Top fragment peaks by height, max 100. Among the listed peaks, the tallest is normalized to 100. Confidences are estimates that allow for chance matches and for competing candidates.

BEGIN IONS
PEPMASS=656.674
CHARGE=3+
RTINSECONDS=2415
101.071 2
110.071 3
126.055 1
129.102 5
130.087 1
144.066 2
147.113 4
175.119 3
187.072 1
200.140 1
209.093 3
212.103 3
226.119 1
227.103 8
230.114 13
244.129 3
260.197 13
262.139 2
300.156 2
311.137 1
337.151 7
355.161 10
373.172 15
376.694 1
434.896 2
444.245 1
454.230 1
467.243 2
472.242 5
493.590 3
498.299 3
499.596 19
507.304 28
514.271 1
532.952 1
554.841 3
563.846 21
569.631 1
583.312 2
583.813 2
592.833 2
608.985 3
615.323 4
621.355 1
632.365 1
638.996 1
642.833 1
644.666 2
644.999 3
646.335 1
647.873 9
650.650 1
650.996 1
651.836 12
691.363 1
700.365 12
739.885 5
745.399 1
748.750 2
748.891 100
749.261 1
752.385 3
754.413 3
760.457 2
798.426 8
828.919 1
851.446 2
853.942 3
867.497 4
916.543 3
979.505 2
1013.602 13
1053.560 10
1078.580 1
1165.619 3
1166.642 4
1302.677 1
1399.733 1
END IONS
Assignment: [+42.0106]-TTQVPPHSVQVHTTTHR
Estimated probability: 0.99
Mods: acetylation on the N-terminus
Matched intensity: 55%
Cleavages seen: 14 of 16
Residues whose order the peaks leave open: T2-Q3
Annotation: Imm-Q at 101.071, Imm-H at 110.071, b1 at 144.066, y1 at 175.119, internal TQ-H2O at 212.103, b2-H2O at 227.103, internal TQ at 230.114, b3-H2O at 355.161, b3 at 373.172, y6 2+ at 376.694, a4 at 444.245, b4-H2O at 454.230, b4 at 472.242, y4 at 514.271, y10 2+ at 583.312, y10 2+ isotope at 583.813, y16 3+ at 608.985, y5 at 615.323, y11-H2O 2+ at 642.833, internal PPHSVQ at 646.335, precursor-NH3 3+ at 650.996, y11 2+ at 651.836, y12-H2O 2+ at 691.363, y12 2+ at 700.365, y13-H2O 2+ at 739.885, y13 2+ at 748.891, y6 at 752.385, y14 2+ at 798.426, b15 2+ at 828.919, y7 at 851.446, y15-NH3 2+ at 853.942, y8 at 979.505, y9 at 1078.580, y10 at 1165.619, y11 at 1302.677, y12 at 1399.733

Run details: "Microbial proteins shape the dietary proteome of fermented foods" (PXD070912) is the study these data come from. Experimental condition: material: tempeh; extract: SDS lysate, S-Trap tryptic peptides. The protease used was trypsin. Setup: Orbitrap Exploris 480, HCD.